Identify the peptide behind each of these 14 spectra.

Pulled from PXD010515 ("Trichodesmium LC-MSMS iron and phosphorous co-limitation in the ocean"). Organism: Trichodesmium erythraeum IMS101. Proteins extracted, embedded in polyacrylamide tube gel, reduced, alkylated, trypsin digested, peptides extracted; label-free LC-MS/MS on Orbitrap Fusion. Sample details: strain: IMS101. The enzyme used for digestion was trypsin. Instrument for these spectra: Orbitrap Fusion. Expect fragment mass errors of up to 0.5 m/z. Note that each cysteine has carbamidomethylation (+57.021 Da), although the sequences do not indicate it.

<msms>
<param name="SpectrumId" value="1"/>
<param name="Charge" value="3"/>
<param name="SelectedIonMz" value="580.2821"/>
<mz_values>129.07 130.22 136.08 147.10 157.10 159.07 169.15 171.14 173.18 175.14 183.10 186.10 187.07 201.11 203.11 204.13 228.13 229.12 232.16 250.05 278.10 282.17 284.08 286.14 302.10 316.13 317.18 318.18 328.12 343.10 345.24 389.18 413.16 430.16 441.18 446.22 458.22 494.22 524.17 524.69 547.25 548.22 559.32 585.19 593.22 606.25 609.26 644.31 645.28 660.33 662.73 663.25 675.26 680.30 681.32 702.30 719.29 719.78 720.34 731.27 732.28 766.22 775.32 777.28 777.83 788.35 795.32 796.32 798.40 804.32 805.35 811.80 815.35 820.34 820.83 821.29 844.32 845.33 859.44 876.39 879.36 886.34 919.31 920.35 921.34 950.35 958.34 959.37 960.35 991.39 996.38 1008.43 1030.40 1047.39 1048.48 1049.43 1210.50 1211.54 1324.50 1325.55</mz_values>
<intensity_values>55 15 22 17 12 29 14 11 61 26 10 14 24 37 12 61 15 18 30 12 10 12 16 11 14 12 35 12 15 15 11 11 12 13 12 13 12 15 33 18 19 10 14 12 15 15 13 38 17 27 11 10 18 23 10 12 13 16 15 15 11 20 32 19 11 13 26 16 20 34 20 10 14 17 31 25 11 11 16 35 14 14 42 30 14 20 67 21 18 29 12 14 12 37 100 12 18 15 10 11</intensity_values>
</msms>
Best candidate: VSDLNYKDCPTEIGK (99%)
Mods: only the fixed ones | Elemental formula: C74H119N19O27S | Intensity explained: 36% | Residues whose order the peaks leave open: none
Fragment ions:
129.07 → y1-H2O
136.08 → imm(Y)
147.10 → y1
159.07 → a2 or y3 2+
186.10 → y2-H2O
187.07 → b2
204.13 → y2
284.08 → b3-H2O
302.10 → b3
317.18 → y3
446.22 → y4
524.17 → y9 2+
547.25 → y5
606.25 → y10 2+
644.31 → y6
645.28 → y6 isotope
662.73 → y11 2+
675.26 → b6-NH3
719.78 → y12 2+
777.28 → y13 2+
804.32 → y7
805.35 → y7 isotope
820.83 → y14 2+
919.31 → y8
920.35 → y8 isotope
1047.39 → y9
1210.50 → y10
1211.54 → y10 isotope
1324.50 → y11

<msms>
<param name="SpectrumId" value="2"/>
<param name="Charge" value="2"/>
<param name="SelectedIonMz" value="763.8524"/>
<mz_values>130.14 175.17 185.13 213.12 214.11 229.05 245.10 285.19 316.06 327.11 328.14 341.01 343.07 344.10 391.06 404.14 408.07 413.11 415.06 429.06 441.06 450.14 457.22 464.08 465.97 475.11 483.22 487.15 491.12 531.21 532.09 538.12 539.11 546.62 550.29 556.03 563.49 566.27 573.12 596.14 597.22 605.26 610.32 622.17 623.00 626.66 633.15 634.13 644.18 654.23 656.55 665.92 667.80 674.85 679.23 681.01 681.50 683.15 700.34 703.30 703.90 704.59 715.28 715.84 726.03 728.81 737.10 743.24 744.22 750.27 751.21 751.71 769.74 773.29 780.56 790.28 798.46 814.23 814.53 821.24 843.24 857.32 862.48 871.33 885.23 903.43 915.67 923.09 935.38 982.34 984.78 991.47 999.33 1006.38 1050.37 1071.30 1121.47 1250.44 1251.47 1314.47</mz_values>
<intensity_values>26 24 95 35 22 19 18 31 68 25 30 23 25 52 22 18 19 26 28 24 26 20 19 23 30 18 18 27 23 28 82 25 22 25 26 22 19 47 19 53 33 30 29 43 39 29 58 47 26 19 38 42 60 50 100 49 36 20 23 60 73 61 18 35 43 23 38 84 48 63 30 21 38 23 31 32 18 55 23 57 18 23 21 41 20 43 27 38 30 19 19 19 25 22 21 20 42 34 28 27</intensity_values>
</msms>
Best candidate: IVDEANAAFGMNM(+15.99)K (85%)
Mods: oxidation on M13 | Elemental formula: C64H103N17O22S2 | Intensity explained: 17% | Residues whose order the peaks leave open: I1-V2, G10-M11, N12-K14
Fragment ions:
185.13 → a2
213.12 → b2
328.14 → b3
391.06 → y3-NH3
408.07 → y3
429.06 → a4
457.22 → b4
596.14 → y5
743.24 → y6
744.22 → y6 isotope
814.23 → y7
885.23 → y8
982.34 → y9-NH3
999.33 → y9
1314.47 → y12

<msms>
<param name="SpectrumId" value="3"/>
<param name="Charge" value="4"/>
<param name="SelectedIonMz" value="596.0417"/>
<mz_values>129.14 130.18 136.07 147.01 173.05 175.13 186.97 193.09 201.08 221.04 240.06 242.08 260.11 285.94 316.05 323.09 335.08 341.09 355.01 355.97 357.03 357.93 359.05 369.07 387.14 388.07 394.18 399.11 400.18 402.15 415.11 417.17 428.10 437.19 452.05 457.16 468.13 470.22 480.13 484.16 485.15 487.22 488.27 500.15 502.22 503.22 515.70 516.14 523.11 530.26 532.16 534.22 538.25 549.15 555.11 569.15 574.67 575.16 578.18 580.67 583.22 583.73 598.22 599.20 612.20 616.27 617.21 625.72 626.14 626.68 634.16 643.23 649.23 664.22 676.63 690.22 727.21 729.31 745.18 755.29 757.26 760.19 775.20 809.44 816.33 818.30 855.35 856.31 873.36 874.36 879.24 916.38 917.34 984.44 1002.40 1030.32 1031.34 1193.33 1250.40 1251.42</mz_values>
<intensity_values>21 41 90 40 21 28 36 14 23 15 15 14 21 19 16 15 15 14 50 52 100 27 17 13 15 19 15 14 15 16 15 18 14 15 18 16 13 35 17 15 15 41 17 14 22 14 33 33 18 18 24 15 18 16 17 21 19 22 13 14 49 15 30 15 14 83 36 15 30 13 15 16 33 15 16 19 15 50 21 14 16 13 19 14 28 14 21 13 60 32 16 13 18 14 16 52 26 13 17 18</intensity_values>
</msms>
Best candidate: KVDHYCLGGYGEEGSLENIIK (99%)
Mods: only the fixed ones | Elemental formula: C104H161N27O35S | Intensity explained: 39% | Residues whose order the peaks leave open: K1-H4
Fragment ions:
136.07 → imm(Y)
147.01 → y1
186.97 → y3 2+
242.08 → y2-H2O
260.11 → y2
402.15 → b6 2+
470.22 → y4-NH3
480.13 → b4
487.22 → y4
488.27 → y4 isotope
515.70 → b9 2+
598.22 → y5-H2O
616.27 → y5
617.21 → y5 isotope
625.72 → b11 2+
643.23 → b5
690.22 → b12 2+
729.31 → y6
816.33 → y7
855.35 → y8-H2O
873.36 → y8
874.36 → y8 isotope
916.38 → b7
984.44 → y9-H2O
1002.40 → y9
1030.32 → b9
1031.34 → b9 isotope
1193.33 → b10
1250.40 → b11

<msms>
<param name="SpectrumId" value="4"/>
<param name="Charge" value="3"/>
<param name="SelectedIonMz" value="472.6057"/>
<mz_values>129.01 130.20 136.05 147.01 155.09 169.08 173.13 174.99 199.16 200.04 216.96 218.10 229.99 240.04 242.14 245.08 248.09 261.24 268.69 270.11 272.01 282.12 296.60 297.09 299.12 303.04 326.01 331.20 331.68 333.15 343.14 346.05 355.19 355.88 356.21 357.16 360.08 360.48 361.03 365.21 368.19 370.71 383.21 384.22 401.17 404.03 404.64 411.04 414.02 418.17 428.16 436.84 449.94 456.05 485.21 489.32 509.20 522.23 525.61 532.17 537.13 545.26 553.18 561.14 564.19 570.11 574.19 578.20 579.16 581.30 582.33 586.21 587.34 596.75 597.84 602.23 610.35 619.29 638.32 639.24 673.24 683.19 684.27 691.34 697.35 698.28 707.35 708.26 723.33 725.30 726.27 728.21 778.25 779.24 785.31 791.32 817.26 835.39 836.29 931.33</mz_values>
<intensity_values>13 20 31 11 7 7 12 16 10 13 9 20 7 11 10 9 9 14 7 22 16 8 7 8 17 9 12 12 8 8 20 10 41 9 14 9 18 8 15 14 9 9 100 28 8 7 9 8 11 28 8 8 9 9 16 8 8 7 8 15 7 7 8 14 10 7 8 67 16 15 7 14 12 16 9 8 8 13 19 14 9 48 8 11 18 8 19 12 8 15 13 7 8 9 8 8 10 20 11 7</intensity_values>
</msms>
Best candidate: RLIPTGSICSIAK (99%)
Mods: only the fixed ones | Elemental formula: C61H110N18O18S | Intensity explained: 41% | Residues whose order the peaks leave open: R1-L2, P4-T5
Fragment ions:
129.01 → a1 or y1-H2O
136.05 → b2 2+
147.01 → y1
200.04 → y2-H2O
218.10 → y2
242.14 → a2
270.11 → b2
331.20 → y3
346.05 → y6 2+
355.19 → a3
365.21 → b3-H2O
383.21 → b3
384.22 → b3 isotope
401.17 → y4-NH3
418.17 → y4
578.20 → y5
579.16 → y5 isotope
581.30 → b5
582.33 → b5 isotope
638.32 → b6
691.34 → y6
707.35 → b7-H2O
725.30 → b7
778.25 → y7
835.39 → y8
836.29 → y8 isotope

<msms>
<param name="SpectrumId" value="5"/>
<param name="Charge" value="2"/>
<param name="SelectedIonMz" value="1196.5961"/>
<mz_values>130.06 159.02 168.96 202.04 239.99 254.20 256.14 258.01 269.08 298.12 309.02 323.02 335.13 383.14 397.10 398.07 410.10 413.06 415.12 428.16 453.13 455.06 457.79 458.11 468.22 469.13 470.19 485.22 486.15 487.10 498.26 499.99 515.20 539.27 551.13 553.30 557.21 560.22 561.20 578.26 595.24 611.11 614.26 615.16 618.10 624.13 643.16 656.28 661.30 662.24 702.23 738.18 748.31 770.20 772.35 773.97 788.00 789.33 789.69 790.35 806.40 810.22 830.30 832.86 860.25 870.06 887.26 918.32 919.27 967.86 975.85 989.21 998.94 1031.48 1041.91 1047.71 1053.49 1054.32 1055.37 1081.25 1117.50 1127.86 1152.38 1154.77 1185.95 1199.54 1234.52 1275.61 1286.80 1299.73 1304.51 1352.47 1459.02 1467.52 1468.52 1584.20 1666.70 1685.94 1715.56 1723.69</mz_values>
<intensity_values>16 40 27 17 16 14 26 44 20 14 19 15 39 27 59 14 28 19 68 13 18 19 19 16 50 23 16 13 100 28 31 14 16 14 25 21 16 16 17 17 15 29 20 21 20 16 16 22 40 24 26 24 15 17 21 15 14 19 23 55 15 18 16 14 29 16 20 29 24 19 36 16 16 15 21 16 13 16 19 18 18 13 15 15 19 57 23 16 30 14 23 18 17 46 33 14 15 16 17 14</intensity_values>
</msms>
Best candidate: EVWAIAGPTPGNPALQEYYTSK (85%)
Mods: none | Elemental formula: C110H162N26O34 | Intensity explained: 33% | Residues whose order the peaks leave open: E1-W3, I5-T9, P10-N12, P13-A14, T20-K22
Fragment ions:
130.06 → y1-NH3
159.02 → imm(W)
335.13 → y3
397.10 → b3-H2O
398.07 → b3-H2O isotope
415.12 → b3
458.11 → a4
468.22 → b4-H2O
486.15 → b4
487.10 → b4 isotope
498.26 → y4
661.30 → y5
790.35 → y6
806.40 → b8-H2O
918.32 → y7
1031.48 → y8
1199.54 → y10
1467.52 → y13
1468.52 → y13 isotope

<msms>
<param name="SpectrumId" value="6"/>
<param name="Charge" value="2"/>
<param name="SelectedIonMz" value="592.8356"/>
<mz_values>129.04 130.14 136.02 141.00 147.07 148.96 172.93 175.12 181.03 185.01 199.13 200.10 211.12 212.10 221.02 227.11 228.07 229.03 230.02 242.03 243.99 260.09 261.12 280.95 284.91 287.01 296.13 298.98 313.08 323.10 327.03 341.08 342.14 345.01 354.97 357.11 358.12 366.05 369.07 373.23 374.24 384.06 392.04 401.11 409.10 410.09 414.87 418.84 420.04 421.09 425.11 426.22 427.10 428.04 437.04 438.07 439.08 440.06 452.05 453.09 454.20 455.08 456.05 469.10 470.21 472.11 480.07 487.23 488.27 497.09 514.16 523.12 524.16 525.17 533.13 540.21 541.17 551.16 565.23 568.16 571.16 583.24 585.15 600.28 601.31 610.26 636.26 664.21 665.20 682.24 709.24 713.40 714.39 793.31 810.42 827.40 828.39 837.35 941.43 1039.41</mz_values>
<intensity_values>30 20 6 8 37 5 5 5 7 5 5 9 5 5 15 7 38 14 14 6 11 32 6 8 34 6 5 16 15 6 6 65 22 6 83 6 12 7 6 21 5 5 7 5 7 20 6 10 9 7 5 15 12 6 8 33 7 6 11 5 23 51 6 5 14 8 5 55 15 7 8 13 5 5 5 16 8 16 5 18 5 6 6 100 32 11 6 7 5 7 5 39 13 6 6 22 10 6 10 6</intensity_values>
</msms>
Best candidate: AGDNNILNLLK (99%)
Mods: none | Elemental formula: C51H89N15O17 | Intensity explained: 44% | Residues whose order the peaks leave open: A1-D3
Fragment ions:
129.04 → b2 or y1-H2O
147.07 → y1
243.99 → b3
260.09 → y2
341.08 → b4-NH3
358.12 → b4
373.23 → y3
374.24 → y3 isotope
455.08 → b5-NH3
456.05 → b5-NH3 isotope
470.21 → y4-NH3
472.11 → b5
487.23 → y4
488.27 → y4 isotope
568.16 → b6-NH3
585.15 → b6
600.28 → y5
601.31 → y5 isotope
713.40 → y6
714.39 → y6 isotope
810.42 → y7-NH3
827.40 → y7
828.39 → y7 isotope
941.43 → y8

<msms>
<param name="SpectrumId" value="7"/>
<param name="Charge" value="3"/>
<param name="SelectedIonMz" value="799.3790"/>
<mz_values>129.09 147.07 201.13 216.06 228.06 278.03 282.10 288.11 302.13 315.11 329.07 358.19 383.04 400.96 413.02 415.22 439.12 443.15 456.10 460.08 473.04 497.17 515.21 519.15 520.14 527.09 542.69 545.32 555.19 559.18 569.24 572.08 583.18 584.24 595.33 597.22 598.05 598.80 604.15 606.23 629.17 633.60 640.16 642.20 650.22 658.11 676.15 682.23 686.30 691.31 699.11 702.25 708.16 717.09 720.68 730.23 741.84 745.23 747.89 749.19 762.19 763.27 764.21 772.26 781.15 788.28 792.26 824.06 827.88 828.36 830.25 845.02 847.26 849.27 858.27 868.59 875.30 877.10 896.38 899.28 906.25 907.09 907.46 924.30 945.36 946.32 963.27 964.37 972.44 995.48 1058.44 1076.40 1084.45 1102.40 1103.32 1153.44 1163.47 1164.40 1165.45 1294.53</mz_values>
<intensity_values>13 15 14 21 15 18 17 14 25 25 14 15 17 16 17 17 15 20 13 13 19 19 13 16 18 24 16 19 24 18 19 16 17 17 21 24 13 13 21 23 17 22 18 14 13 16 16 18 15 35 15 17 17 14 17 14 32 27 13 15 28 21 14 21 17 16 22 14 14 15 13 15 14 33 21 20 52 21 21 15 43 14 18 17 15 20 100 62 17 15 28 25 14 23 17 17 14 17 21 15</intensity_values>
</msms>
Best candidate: FAADNGADIINMSLGGGGESQIMK (99%)
Mods: none | Elemental formula: C100H162N28O36S2 | Intensity explained: 32% | Residues whose order the peaks leave open: F1-D8, I9-N11, G18-E19, Q21-I22
Fragment ions:
147.07 → y1
278.03 → y2
519.15 → y4
606.23 → y5
629.17 → b7-H2O
762.19 → b8
792.26 → y7
847.26 → a9
849.27 → y8
858.27 → b9-NH3
875.30 → b9 or y17 2+
906.25 → y9
907.09 → y9 isotope
945.36 → y10-H2O
946.32 → y10-NH3
963.27 → y10
964.37 → y10 isotope
1058.44 → y11-H2O
1076.40 → y11
1102.40 → b11
1103.32 → b11 isotope
1163.47 → y12
1294.53 → y13

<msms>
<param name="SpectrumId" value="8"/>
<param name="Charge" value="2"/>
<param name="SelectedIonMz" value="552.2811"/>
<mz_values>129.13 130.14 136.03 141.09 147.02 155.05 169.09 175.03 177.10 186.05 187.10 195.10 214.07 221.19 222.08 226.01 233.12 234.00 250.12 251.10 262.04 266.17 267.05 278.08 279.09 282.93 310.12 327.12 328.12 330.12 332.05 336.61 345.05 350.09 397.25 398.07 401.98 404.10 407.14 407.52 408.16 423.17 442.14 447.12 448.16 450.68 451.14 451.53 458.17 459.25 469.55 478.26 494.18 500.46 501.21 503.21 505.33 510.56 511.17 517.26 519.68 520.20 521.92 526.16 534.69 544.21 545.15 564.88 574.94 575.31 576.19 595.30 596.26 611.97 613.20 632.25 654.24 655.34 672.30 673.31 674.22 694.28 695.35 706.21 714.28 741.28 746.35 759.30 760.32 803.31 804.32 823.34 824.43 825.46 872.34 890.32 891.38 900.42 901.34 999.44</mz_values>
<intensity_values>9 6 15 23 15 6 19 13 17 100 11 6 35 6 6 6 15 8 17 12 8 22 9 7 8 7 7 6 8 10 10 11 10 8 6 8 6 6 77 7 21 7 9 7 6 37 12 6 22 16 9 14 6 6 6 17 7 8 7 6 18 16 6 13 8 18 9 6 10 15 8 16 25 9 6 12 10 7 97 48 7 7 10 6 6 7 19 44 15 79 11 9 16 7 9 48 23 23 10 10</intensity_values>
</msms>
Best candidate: NVMSPPAPYK (99%)
Mods: none | Elemental formula: C50H78N12O14S | Intensity explained: 41% | Residues whose order the peaks leave open: N1-V2
Fragment ions:
129.13 → y1-H2O
136.03 → imm(Y)
147.02 → y1
186.05 → a2
214.07 → b2
310.12 → y2
327.12 → b3-H2O
328.12 → b3-NH3
336.61 → y6 2+
345.05 → b3
404.10 → a4
407.14 → y3
478.26 → y4
511.17 → b5-H2O
575.31 → y5
672.30 → y6
673.31 → y6 isotope
741.28 → y7-H2O
759.30 → y7
760.32 → y7 isotope
872.34 → y8-H2O
890.32 → y8
891.38 → y8 isotope

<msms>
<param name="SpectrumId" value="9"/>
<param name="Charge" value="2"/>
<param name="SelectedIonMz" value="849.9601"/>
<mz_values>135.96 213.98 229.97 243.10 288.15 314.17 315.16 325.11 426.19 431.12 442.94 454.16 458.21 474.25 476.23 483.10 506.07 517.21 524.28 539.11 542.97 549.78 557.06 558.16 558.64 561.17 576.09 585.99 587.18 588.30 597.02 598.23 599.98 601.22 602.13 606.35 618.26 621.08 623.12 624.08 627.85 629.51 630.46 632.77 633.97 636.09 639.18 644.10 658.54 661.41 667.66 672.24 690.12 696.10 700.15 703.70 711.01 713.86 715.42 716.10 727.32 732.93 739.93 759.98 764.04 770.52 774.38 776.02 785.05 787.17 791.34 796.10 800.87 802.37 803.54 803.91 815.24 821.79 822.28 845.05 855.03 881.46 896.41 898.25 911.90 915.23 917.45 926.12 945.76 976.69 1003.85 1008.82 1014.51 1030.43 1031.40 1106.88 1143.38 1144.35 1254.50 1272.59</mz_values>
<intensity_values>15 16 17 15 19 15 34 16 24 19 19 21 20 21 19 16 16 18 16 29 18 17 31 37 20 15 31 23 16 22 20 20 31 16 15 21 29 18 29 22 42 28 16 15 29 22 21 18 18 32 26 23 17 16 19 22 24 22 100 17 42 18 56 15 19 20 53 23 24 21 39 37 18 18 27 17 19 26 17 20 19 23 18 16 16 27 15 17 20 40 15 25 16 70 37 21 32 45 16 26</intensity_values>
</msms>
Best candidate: LSNLQINNSQIGEIR (90%)
Mods: none | Elemental formula: C71H123N23O25 | Intensity explained: 15% | Residues whose order the peaks leave open: L1-N3, L4-Q5, Q10-I11, G12-E13, I14-R15
Fragment ions:
288.15 → y2
315.16 → b3
474.25 → y4
539.11 → b5-NH3
715.42 → y6
802.37 → y7
1030.43 → y9
1031.40 → y9 isotope
1143.38 → y10

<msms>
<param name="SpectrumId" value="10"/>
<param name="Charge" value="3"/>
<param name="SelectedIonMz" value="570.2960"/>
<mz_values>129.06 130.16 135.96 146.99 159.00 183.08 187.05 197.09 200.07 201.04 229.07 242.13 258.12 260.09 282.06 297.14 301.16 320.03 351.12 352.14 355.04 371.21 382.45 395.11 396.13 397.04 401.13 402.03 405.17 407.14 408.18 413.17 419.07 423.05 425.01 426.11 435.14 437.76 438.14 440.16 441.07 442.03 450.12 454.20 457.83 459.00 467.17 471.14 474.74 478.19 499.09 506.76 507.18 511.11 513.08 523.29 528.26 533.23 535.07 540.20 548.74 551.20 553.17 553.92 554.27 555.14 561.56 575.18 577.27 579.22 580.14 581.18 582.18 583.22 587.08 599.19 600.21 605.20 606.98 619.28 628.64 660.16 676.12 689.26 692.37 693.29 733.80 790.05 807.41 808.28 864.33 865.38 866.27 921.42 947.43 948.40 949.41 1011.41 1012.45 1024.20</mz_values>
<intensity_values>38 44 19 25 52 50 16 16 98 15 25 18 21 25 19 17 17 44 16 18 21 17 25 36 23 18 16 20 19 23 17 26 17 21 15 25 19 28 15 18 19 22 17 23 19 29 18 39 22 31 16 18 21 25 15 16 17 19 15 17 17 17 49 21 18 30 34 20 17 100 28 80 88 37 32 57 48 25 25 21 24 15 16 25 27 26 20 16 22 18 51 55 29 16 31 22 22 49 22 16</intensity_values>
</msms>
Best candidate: QVANWVM(+15.99)GDITAFLK (95%)
Mods: oxidation on M7 | Elemental formula: C78H121N19O22S | Intensity explained: 35% | Residues whose order the peaks leave open: Q1-N4
Fragment ions:
129.06 → y1-H2O
146.99 → y1
159.00 → imm(W)
200.07 → a2
242.13 → y2-H2O
260.09 → y2
282.06 → b3-NH3
395.11 → b4-H2O or y7-H2O 2+
407.14 → y3
413.17 → b4
478.19 → y4
579.22 → y5
580.14 → y5 isotope
581.18 → b5-H2O
582.18 → b5-NH3
583.22 → b5-NH3 isotope
599.19 → b5
692.37 → y6
807.41 → y7
864.33 → y8
1011.41 → y9
1012.45 → y9 isotope

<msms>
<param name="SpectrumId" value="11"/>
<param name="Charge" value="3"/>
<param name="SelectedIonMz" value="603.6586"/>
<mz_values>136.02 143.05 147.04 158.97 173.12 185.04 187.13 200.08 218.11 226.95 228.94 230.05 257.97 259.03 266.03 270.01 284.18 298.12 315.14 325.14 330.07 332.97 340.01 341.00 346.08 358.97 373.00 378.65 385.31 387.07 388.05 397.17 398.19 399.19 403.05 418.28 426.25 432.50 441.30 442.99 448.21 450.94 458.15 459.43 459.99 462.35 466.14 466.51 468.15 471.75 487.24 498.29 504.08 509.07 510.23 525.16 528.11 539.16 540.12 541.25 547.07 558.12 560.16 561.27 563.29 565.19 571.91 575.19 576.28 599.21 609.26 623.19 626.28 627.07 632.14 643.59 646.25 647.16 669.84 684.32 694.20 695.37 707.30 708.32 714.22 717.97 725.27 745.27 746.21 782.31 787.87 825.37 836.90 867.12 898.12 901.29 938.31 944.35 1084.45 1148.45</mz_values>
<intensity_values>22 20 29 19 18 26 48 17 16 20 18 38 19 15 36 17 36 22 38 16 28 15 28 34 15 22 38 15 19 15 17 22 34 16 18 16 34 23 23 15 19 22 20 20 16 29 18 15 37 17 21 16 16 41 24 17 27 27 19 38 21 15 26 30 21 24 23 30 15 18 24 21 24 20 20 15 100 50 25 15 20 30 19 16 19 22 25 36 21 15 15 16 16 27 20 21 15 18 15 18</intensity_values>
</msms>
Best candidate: AWPSVLAPEIVAMEPAK (99%)
Mods: none | Elemental formula: C84H133N19O23S | Intensity explained: 23% | Residues whose order the peaks leave open: A1-W2, P3-S4, L6-A7, P8-I10, M13-E14
Fragment ions:
147.04 → y1
158.97 → imm(W)
200.08 → y2-H2O
218.11 → y2
230.05 → a2
257.97 → b2
298.12 → y3-NH3
315.14 → y3
541.25 → b5
575.19 → y5
646.25 → y6
647.16 → y6 isotope
684.32 → y13 2+
707.30 → b7-H2O
725.27 → b7
745.27 → y7
746.21 → y7 isotope
1084.45 → y10

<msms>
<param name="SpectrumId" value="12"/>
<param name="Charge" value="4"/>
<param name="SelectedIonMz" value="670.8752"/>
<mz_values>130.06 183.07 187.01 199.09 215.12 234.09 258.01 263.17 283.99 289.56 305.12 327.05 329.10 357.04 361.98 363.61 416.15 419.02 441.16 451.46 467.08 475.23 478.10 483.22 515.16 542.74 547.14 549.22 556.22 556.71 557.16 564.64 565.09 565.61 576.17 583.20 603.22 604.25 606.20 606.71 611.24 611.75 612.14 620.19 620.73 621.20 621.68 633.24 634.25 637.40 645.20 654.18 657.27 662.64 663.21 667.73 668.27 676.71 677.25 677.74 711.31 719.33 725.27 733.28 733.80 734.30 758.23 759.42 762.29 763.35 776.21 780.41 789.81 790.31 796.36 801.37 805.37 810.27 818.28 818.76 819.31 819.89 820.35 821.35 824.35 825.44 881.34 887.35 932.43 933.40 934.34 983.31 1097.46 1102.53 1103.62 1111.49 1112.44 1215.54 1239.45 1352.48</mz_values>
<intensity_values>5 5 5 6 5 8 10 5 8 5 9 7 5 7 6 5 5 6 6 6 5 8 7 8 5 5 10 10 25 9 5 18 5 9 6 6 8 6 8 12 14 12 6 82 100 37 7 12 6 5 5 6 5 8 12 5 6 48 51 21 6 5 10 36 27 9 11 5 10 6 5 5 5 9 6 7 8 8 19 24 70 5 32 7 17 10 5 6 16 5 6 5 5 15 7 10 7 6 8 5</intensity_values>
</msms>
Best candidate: RLGHNFVGTEQILLGLIGEGTGIASK (99%)
Mods: none | Elemental formula: C119H198N34O36 | Intensity explained: 42% | Residues whose order the peaks leave open: R1-G3, H4-N5, T9-E10, G22-I23, S25-K26
Fragment ions:
234.09 → y2
289.56 → b5 2+
305.12 → y3
327.05 → b3
441.16 → b8 2+
475.23 → y5
556.22 → b10 2+
576.17 → y6
620.73 → b11 2+
633.24 → y7
634.25 → y7 isotope
677.25 → b12 2+
725.27 → b6
733.28 → b13 2+
762.29 → y8
790.31 → b14 2+
796.36 → a7
801.37 → y9-H2O
818.76 → b15 2+
819.31 → y9
824.35 → b7
825.44 → b7 isotope
881.34 → b8
932.43 → y10
933.40 → y10 isotope
1102.53 → y12
1111.49 → b10
1112.44 → b10 isotope
1239.45 → b11

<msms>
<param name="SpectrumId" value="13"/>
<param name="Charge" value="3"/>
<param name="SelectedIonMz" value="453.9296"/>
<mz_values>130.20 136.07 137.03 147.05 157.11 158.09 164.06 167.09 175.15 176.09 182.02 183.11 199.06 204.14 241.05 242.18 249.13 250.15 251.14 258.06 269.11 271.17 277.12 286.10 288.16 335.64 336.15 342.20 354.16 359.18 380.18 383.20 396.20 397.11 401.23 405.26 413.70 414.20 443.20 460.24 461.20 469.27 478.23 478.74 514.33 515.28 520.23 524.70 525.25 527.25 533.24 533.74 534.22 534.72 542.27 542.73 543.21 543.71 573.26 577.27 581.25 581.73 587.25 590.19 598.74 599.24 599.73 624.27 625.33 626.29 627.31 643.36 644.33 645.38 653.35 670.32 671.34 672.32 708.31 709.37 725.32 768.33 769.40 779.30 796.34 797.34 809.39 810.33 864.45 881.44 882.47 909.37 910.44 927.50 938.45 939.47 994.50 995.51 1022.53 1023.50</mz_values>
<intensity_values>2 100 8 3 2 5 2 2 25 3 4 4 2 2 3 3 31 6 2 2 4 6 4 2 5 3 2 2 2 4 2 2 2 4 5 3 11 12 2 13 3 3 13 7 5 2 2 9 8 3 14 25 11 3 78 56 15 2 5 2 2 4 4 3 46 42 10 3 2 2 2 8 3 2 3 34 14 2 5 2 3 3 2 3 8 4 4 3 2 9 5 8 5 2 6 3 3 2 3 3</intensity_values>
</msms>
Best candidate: YLQERPITALR (99%)
Mods: none | Elemental formula: C61H102N18O17 | Intensity explained: 48% | Residues whose order the peaks leave open: none
Fragment ions:
136.07 → imm(Y)
175.15 → y1
249.13 → a2
277.12 → b2
288.16 → y2
359.18 → y3
414.20 → y7 2+
460.24 → y4
461.20 → y4 isotope
478.23 → y8 2+
533.24 → y9-H2O 2+
542.27 → y9 2+
573.26 → y5
598.74 → y10 2+
670.32 → y6
671.34 → y6 isotope

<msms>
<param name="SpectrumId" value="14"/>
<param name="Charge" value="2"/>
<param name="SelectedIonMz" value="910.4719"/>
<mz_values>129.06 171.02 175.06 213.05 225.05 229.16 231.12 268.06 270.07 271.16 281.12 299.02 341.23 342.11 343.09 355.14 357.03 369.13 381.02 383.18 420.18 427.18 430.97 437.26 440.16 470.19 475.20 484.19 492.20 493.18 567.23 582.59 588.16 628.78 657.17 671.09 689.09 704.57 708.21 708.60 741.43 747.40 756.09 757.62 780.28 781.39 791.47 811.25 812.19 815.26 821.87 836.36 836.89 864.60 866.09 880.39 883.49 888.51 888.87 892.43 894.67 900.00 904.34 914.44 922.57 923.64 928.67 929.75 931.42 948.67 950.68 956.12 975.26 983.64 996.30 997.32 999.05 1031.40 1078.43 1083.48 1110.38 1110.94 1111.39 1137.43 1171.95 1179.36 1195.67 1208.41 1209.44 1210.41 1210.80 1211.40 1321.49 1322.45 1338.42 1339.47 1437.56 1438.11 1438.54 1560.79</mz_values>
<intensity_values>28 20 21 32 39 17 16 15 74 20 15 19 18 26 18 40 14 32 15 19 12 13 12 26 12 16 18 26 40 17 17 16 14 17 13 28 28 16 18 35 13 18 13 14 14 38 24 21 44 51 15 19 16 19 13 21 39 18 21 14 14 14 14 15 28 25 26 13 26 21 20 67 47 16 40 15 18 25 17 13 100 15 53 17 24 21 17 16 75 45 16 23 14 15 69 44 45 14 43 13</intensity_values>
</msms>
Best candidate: IGVLVEVNCQTDFVAR (99%)
Mods: only the fixed ones | Elemental formula: C79H130N22O25S | Intensity explained: 29% | Residues whose order the peaks leave open: I1-G2, T11-D12, F13-A15
Fragment ions:
171.02 → b2
175.06 → y1
270.07 → b3
355.14 → a4
383.18 → b4
475.20 → y4-NH3
492.20 → y4
493.18 → y4 isotope
708.21 → y6
836.36 → y7
996.30 → y8
997.32 → y8 isotope
1110.38 → y9
1209.44 → y10
1210.41 → y10 isotope
1321.49 → y11-NH3
1338.42 → y11
1339.47 → y11 isotope
1437.56 → y12